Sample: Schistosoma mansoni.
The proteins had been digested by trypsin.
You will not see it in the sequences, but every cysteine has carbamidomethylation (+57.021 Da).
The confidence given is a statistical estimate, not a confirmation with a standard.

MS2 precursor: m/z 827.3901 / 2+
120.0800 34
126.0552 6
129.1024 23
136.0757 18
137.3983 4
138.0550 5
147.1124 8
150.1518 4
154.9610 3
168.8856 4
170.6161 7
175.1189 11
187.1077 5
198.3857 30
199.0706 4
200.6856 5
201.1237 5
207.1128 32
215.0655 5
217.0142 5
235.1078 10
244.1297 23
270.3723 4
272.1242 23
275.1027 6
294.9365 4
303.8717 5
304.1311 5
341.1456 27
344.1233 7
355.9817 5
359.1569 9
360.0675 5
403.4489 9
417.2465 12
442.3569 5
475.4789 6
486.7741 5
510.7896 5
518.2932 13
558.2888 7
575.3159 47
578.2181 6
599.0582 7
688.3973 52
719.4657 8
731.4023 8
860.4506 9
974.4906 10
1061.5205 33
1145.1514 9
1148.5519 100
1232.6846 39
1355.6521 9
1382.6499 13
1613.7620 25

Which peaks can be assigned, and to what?
147.1124 [y1]; 417.2465 [y4]; 518.2932 [y5]; 575.3159 [y6]; 688.3973 [y7]; 860.4506 [y9]; 974.4906 [y10]; 1061.5205 [y11]; 1148.5519 [y12]; 1382.6499 [y14]; 272.1242 [b3]; 359.1569 [b4]; 129.1024 [y1-H2O]; 558.2888 [y6-NH3]; 341.1456 [b4-H2O]; 244.1297 [a3]; 187.1077 [int VS]; 207.1128 [int SF-CO]; 235.1078 [int SF]; 120.0800 [F immonium]

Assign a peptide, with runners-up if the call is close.
DGVSFSSNGDLGTGNVK
ID confidence: confident
Lower-ranked matches: nothing close

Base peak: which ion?
That peak, m/z 1148.5519, is y12: the last 12 residues (SSNGDLGTGNVK), charge 1+.

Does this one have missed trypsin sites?
The peptide contains none.

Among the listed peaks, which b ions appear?
b3 and b4.